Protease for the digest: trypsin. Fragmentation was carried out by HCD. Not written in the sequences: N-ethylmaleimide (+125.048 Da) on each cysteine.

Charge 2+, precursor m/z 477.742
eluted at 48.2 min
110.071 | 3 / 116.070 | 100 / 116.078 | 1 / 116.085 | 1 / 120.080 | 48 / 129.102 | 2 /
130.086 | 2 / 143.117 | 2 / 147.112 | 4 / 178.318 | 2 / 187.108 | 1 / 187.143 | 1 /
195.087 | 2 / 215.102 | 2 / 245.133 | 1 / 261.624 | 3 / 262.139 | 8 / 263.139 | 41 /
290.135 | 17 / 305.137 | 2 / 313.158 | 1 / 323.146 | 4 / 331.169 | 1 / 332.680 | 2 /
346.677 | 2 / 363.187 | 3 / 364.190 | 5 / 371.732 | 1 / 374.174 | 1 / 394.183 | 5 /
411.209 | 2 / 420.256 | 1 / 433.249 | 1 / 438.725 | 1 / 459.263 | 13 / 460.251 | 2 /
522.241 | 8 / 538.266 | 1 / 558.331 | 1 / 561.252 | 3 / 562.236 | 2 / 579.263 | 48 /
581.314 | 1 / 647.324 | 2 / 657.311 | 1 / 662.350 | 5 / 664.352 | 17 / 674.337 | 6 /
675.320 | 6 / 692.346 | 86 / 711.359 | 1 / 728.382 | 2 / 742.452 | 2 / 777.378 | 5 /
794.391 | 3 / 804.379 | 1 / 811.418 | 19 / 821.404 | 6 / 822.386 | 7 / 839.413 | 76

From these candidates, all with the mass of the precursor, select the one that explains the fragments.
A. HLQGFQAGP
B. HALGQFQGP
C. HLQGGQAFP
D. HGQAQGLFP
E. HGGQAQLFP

HGQAQGLFP, labeled D.

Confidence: very strong
Assignments: y1 = 116.070 | b7 = 692.346 | b8 = 839.413 | b6 = 579.263 | imm F = 120.080 | y2 = 263.139 | a8 = 811.418 | a7 = 664.352 | b6++ = 290.135 | b5 = 522.241 | b8-NH3 = 822.386 | b7-NH3 = 675.320 | b7-H2O = 674.337 | b8-H2O = 821.404 | b4 = 394.183 | b3 = 323.146 | imm H = 110.071 | b6-H2O = 561.252 | b5++ = 261.624 | b7++ = 346.677 | b3-H2O = 305.137 | b6-NH3 = 562.236 | b2 = 195.087 | b8-H2O++ = 411.209 | y4 = 433.249